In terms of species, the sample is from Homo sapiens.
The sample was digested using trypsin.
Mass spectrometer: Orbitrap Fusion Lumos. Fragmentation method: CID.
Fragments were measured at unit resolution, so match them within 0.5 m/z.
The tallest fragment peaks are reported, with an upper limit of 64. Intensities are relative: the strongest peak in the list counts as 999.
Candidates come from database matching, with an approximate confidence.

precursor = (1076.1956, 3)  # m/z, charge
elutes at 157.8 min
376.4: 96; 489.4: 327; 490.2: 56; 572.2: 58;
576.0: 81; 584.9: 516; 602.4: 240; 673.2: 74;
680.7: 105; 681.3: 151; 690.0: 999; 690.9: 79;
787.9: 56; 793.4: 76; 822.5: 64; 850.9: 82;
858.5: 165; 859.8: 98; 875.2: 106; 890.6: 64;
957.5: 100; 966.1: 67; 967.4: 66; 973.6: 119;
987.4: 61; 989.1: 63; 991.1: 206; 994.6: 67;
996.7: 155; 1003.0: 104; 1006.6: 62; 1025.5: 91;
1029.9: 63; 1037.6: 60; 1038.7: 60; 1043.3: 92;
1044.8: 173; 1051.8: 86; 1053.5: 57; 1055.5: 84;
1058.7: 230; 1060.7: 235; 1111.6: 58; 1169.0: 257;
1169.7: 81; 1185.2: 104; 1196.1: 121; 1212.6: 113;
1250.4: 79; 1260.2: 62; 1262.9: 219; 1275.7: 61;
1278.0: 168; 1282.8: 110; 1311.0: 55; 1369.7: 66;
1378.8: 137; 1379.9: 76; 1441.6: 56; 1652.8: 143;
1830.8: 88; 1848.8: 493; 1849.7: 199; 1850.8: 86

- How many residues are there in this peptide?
  Its length is 28 residues.

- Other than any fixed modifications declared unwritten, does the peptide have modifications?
  Yes, it is modified: a TMT 6/10/11-plex tag on K28.

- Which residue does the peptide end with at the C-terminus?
  Lysine [K].

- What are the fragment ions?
  y1 +K[TMT6plex]: 376.4
y2 +L: 489.4
y3 +I: 602.4
y6 +NAA: 858.5
y7 +V: 957.5
y9^2+ +PN: 584.9
y11 +PL: 1378.8
y11^2+: 690.0
y13^2+ +PV: 787.9
y17^2+: 989.1
y22^2+: 1262.9
y25^2+ +EDL: 1441.6
b9: 1006.6
b11 +DE: 1250.4
b15: 1652.8
b16^2+ +P: 875.2
b17 +V: 1848.8
b18^2+ +P: 973.6
b19^2+ +L: 1029.9
b22^2+ +PNV: 1185.2
b24^2+ +NA: 1278.0
b26^2+ +AI: 1369.7
y18-H2O^2+: 1044.8
b5-H2O: 572.2
b17-H2O: 1830.8
y2 iso1: 490.2
y11 iso1: 1379.9
b17 iso1: 1849.7

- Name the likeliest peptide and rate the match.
  TMLEDLGMDDEGDDDPVPLPNVNAAILK[TMT6plex] (confident, 99%)

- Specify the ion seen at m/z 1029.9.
  m/z 1029.9: b19^2+, the first 19 residues (TMLEDLGMDDEGDDDPVPL), charge 2+.

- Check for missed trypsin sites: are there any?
  Missed cleavages: none.

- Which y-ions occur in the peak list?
  y1, y2, y3, y6, y7, y9, y11, y13, y17, y22 and y25.

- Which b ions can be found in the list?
  b9, b11, b15, b16, b17, b18, b19, b22, b24 and b26.